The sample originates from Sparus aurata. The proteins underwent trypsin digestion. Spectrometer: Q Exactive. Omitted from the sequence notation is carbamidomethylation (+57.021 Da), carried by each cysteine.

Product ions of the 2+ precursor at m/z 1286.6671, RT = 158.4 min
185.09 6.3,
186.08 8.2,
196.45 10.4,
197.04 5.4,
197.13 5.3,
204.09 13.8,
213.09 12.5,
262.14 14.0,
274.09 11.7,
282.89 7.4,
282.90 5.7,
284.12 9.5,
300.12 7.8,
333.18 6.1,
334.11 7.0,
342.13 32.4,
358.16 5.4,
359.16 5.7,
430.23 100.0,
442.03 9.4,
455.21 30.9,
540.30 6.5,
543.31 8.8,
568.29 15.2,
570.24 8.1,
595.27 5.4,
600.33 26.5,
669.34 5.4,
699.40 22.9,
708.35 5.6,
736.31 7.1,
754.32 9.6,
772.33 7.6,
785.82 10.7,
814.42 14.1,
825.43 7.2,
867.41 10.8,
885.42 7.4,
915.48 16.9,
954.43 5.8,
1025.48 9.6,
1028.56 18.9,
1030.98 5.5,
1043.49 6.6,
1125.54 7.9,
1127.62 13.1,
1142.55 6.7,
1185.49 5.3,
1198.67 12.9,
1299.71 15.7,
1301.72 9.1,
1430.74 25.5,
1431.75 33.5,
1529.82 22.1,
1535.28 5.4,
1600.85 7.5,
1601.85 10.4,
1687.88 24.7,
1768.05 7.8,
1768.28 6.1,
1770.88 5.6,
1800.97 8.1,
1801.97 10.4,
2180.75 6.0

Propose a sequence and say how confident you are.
{"DTTPDELLSAVMTAVLTDVGLPADK": "good"}

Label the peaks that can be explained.
262.14 (y2); 333.18 (y3); 430.23 (y4); 543.31 (y5); 600.33 (y6); 699.40 (y7); 814.42 (y8); 915.48 (y9); 1028.56 (y10); 1127.62 (y11); 1198.67 (y12); 1299.71 (y13); 1430.74 (y14); 1529.82 (y15); 1600.85 (y16); 1687.88 (y17); 1800.97 (y18); 772.33 (b7); 885.42 (b8); 1043.49 (b10); 1142.55 (b11); 300.12 (b3-H2O); 754.32 (b7-H2O); 867.41 (b8-H2O); 1025.48 (b10-H2O); 185.09 (int PD-CO); 213.09 (int PD); 284.12 (int PAD); 342.13 (int PDE); 358.16 (int DEL); 455.21 (int PDEL); 568.29 (int PDELL); 1431.75 (y14 isotope); 1601.85 (y16 isotope); 1801.97 (y18 isotope)

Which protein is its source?
Acetyl-CoA acyltransferase 1 (ACAA1, A0A671VMM4), residues 56 to 80.